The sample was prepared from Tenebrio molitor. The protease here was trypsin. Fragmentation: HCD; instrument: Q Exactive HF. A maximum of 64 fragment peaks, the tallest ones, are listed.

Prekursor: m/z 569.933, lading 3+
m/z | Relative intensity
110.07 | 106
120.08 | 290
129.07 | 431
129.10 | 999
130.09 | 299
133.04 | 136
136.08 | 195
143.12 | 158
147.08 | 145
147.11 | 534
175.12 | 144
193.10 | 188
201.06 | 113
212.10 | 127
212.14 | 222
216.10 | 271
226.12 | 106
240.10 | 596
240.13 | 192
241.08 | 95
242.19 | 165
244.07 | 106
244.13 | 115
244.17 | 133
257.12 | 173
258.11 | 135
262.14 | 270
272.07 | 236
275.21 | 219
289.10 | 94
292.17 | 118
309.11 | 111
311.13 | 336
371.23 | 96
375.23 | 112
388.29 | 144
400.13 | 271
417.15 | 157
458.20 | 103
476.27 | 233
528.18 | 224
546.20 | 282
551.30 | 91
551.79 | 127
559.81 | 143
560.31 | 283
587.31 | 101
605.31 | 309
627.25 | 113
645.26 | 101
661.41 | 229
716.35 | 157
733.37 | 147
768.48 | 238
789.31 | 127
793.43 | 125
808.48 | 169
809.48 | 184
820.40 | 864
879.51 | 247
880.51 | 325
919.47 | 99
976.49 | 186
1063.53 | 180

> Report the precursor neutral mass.
1706.777 Da, where the mass equals 3 times (m/z − 1.00728).

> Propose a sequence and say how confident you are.
EC[Carbamidomethyl]QQVSGVSQETIDK 99%

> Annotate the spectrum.
y1-H2O 129.10
y1-NH3 130.09
imm C(cam) 133.04
y1 147.11
y2-H2O 244.13
y2 262.14
b2-H2O 272.07
y3 375.23
b3-H2O 400.13
int. C[Carbamidomethyl]QQ 417.15
y4 476.27
b4-H2O 528.18
b4 546.20
y5-H2O 587.31
y5 605.31
b5-H2O 627.25
b5 645.26
y6-NH3 716.35
y6 733.37
b7 789.31
y7 820.40
y8 919.47
y9 976.49
y10 1063.53

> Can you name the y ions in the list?
y1, y2, y3, y4, y5, y6, y7, y8, y9 and y10.

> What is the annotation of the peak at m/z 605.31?
Ion: y5. m/z: 605.31. Corresponds to the last 5 residues (ETIDK), charge 1+.

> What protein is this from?
Uncharacterized protein (GEV33_002021, A0A8J6HU37), residues 33 to 47 (other genes whose proteins hold it: 2).

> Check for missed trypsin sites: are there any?
No site was missed.